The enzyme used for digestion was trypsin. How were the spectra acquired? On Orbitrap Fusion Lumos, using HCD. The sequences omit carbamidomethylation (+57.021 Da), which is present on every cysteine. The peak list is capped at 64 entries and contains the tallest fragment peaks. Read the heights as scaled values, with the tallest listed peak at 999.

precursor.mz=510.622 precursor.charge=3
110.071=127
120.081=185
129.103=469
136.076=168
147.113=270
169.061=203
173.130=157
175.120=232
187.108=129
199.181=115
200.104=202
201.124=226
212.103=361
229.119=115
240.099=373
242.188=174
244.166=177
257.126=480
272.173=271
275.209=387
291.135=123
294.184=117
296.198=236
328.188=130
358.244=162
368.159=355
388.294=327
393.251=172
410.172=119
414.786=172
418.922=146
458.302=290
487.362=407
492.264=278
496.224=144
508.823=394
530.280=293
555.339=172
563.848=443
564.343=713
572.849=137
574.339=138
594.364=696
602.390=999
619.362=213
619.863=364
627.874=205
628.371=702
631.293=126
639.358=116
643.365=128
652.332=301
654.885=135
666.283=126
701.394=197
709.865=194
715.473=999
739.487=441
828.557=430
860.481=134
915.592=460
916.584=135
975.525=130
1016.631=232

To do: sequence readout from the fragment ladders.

With a charge of 3+, the precursor at m/z 510.622 amounts to 1528.844 Da as a neutral molecule.

y series from the C-terminal end, starting value H2O + H+ (19.018):
y1 147.113: +128.095 = K
y2 275.209: +128.096 = K
y3 388.294: +113.085 = L/I
y4 487.362: +99.068 = V
y5 602.390: +115.028 = D
y6 715.473: +113.083 = L/I
y7 828.557: +113.084 = L/I
y8 915.592: +87.035 = S
y9 1016.631: +101.039 = T
Gap between the last y ion and the whole peptide (MH+): 513.22 = a gap of unknown composition

What the steps support is [gap 513.22]TSLLDVLKK; they leave the rest open. L is written for L/I.

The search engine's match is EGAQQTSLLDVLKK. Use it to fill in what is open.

EGAQQ weighs 513.218, for the gap of 513.22.
Peptide mass: 1528.846 Da (calculated).

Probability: 0.99
Assignments: {"y1": 147.113, "y2": 275.209, "y3": 388.294, "y4": 487.362, "y5": 602.390, "y6": 715.473, "y6^2+": 358.244, "y7": 828.557, "y7^2+": 414.786, "y8": 915.592, "y8^2+": 458.302, "y9": 1016.631, "y9^2+": 508.823, "y10^2+": 572.849, "y1-18": 129.103, "y10-18^2+": 563.848, "y10-17^2+": 564.343, "y11-18^2+": 627.874, "y11-17^2+": 628.371, "b2-18": 169.061, "b3-18": 240.099, "b4-18": 368.159, "b5-18": 496.224, "internal SL-28": 173.130, "internal AQ": 200.104, "internal SL": 201.124, "internal LD": 229.119, "internal LK": 242.188, "internal QQ": 257.126, "internal LDV": 328.188}